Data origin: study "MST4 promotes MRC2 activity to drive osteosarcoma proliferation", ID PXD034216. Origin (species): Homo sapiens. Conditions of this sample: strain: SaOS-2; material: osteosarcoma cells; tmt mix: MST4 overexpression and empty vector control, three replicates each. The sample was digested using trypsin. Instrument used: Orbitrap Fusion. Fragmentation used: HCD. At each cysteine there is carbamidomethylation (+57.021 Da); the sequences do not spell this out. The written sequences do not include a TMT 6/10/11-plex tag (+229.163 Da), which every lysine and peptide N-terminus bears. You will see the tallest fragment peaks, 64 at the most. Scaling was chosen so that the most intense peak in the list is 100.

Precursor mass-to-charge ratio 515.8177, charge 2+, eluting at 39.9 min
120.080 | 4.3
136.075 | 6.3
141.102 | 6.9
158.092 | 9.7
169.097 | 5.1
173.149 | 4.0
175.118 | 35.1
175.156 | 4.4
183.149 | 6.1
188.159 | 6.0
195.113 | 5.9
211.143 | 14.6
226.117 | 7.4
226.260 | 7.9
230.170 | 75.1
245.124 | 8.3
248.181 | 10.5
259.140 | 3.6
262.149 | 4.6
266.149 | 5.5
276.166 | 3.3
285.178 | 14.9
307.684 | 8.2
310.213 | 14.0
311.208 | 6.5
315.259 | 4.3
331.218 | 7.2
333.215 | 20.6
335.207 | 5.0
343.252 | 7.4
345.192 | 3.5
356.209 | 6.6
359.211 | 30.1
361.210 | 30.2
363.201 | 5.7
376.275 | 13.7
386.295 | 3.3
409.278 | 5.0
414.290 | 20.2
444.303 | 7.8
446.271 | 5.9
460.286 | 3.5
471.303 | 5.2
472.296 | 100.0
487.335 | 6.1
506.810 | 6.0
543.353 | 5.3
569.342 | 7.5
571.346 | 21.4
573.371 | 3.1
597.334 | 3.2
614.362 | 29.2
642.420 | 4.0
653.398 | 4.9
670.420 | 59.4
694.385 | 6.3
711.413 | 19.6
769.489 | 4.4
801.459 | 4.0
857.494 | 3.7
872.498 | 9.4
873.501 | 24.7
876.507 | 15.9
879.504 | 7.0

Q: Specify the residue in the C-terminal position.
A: It is arginine (R).

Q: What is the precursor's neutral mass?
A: Result 1029.621 Da; calc: (m/z − 1.00728) × 2.

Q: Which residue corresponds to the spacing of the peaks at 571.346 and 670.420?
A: The step is 99.074; valine (V) has residue mass 99.068 and matches it.

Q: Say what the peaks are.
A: {"intact tag": 230.170, "b4": 670.420, "y1": 175.118, "b1": 361.210, "b3": 571.346, "a1": 333.215, "internal-PLV": 310.213, "y1-NH3": 158.092, "y2-NH3": 245.124, "precursor-H2O^2": 506.810, "a3": 543.353, "internal-PLVV": 409.278, "y6-NH3": 653.398, "y2": 262.149, "b5": 769.489, "a4": 642.420, "y4": 460.286, "y5": 573.371}

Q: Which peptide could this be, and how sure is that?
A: MPLVVSR
Est. probability: 98%

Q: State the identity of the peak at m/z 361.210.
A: m/z 361.210, ion b1, the first residue (M), charge 1+.

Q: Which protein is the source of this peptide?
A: Tyrosine-protein phosphatase non-receptor type 3 (PTPN3, P26045), residues 533 to 539.

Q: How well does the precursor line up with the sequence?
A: The error is +0.1 ppm relative to the theoretical m/z of 515.8177.

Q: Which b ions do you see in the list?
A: b1, b3, b4 and b5.